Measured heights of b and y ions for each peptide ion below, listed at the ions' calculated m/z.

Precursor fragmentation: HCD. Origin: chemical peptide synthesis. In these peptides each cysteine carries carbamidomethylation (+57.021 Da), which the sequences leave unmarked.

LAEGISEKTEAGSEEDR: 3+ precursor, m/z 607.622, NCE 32
175.119=277 y1+;185.128=686 b2+;290.146=48 y2+;314.171=108 b3+;318.135=36 y5++;371.193=120 b4+;419.188=108 y3+;548.231=144 y4+
561.257=169 y10++;625.778=60 y11++;635.263=96 y5+;669.294=470 y12++;692.285=481 y6+;725.836=156 y13++;754.347=638 y14++;763.322=361 y7+
818.868=999 y15++;854.387=710 y16++;892.364=253 y8+;993.412=433 y9+;1121.507=96 y10+;1337.582=48 y12+

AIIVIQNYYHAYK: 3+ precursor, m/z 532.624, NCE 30
147.113=180 y1+;185.128=999 b2+;298.213=350 b3+;310.176=200 y2+;381.213=230 y3+;397.281=90 b4+;422.703=20 y6++;479.725=40 y7++
518.272=310 y4+;543.754=280 y8++;600.296=919 y9++;649.830=430 y10++;681.336=310 y5+;706.372=340 y11++;844.399=250 y6+;958.442=749 y7+
1086.500=569 y8+;1199.584=390 y9+;1298.653=30 y10+

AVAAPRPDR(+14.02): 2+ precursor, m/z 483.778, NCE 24
171.113=150 b2+;189.135=869 y1+;242.150=290 b3+;313.187=100 b4+;327.688=110 y5++;363.206=90 y6++;398.725=150 y7++;401.214=100 y3+
566.341=40 b6+;654.368=50 y5+;778.421=999 b8+;796.442=180 y7+

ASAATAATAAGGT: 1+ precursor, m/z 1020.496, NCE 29
159.076=42 b2+;230.114=83 b3+;301.151=312 b4+;305.146=187 y4+;376.183=104 y5+;402.198=395 b5+;473.235=999 b6+;477.230=333 y6+
544.273=978 b7+;548.267=333 y7+;619.305=146 y8+;645.320=728 b8+;716.357=958 b9+;720.352=104 y9+;787.394=770 b10+;791.389=62 y10+
844.416=312 b11+;901.437=187 b12+

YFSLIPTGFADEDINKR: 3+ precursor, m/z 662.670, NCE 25
175.119=10 y1+;311.139=130 b2+;398.171=60 b3+;511.255=30 b4+;530.341=10 y4+;582.786=30 y10++;624.339=20 b5+;633.310=20 y11++
681.836=999 y12++;738.378=210 y13++;774.410=20 y6+;794.920=60 y14++;838.436=460 y15++;889.437=20 y7+;911.970=50 y16++;960.474=20 y8+
1164.564=10 y10+;1362.665=60 y12+

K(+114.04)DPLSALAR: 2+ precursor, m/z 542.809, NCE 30
175.119=30 y1+;246.156=20 y2+;358.172=250 b2+;359.240=20 y3+;364.227=90 y7++;430.277=30 y4+;517.309=120 y5+;568.309=20 b4+
630.393=30 y6+;727.446=999 y7+;842.473=110 y8+

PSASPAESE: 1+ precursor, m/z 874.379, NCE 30
185.092=50 b2+;256.129=100 b3+;343.161=280 b4+;364.135=70 y3+;511.251=80 b6+;532.225=999 y5+;619.257=160 y6+;640.294=170 b7+

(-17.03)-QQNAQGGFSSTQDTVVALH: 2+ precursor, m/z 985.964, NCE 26
156.077=310 y1+;240.098=90 b2+;269.161=130 y2+;340.198=460 y3+;354.141=869 b3+;425.178=999 b4+;439.266=330 y4+;538.335=90 y5+
553.237=310 b5+;610.258=380 b6+;639.382=90 y6+;667.279=320 b7+;754.409=120 y7+;773.878=130 y15++;809.397=60 y16++;814.348=110 b8+
882.468=130 y8+;901.380=50 b9+;983.516=190 y9+;1070.548=310 y10+;1157.580=639 y11+;1304.648=180 y12+;1361.670=240 y13+;1418.691=799 y14+
1546.750=60 y15+

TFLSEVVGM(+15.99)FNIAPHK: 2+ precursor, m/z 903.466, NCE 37
147.113=70 y1+;249.123=929 b2+;284.172=370 y2+;362.207=120 b3+;381.224=999 y3+;449.239=60 b4+;452.262=290 y4+;565.346=70 y5+
578.282=60 b5+;677.350=50 b6+;679.389=60 y6+;826.457=80 y7+;1030.514=140 y9+;1129.582=90 y10+;1228.651=50 y11+;1357.693=40 y12+
1444.725=50 y13+

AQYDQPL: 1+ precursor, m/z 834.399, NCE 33
132.102=130 y1+;200.103=999 b2+;229.155=569 y2+;363.166=230 b3+;478.193=280 b4+;606.252=70 b5+

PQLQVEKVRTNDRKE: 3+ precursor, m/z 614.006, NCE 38
148.060=128 y1+;226.119=833 b2+;276.155=102 y2+;339.203=154 b3+;432.257=346 y3+;459.741=26 y7++;467.261=38 b4+;547.283=26 y4+
573.323=205 y9++;637.844=154 y10++;687.378=282 y11++;751.408=410 y12++;762.374=77 y6+;807.950=999 y13++;871.979=461 y14++

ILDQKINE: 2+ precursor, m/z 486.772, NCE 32
148.060=150 y1+;227.175=430 b2+;262.103=150 y2+;342.202=64 b3+;356.224=32 b6++;375.187=32 y3+;430.230=43 y7++;470.261=32 b4+
503.282=430 y4+;598.356=387 b5+;631.341=354 y5+;711.440=43 b6+;746.368=999 y6+;825.483=21 b7+;859.452=430 y7+

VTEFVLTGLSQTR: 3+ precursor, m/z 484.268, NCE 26
201.123=410 b2+;330.166=120 b3+;404.225=280 y3+;477.234=430 b4+;491.257=999 y4+;576.303=350 b5+;604.341=579 y5+;661.363=619 y6+
676.364=260 y12++;762.410=450 y7+;847.456=160 b8+;875.495=120 y8+

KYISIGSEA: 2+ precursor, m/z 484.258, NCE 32
219.098=319 y2+;292.166=340 b2+;363.151=234 y4+;405.250=999 b3+;492.282=978 b4+;605.366=744 b5+;662.387=659 b6+;749.419=765 b7+
878.462=702 b8+